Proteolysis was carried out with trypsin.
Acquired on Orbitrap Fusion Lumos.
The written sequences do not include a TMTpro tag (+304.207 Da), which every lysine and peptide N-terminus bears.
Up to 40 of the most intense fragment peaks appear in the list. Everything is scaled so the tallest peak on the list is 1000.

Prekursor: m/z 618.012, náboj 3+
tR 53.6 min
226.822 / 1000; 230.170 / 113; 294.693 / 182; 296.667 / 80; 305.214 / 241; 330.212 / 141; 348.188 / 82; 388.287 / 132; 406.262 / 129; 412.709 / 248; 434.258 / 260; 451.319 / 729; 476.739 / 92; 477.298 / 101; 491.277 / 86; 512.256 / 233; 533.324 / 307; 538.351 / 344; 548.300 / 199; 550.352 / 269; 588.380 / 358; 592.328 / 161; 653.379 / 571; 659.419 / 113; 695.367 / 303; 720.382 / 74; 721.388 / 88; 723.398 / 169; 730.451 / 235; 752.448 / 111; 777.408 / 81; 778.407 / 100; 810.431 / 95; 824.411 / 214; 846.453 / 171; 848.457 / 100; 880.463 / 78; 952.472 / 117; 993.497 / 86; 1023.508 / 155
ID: GEGFQ[+0.9840]QAVAAHK (confidence 98%)
Modifications: deamidation on Q5
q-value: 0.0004
Precursor neutral mass: 1851.014 Da
Residues whose order the peaks leave open: G1-E2
Peak labels: 451.32 y1, 588.38 y2, 695.37 b4, 305.21 whole tag, 730.45 y4, 824.41 b5, 548.30 b3, 294.69 y2^2+, 1023.51 b7, 330.21 y3^2+, 952.47 b6, 659.42 y3, 491.28 b2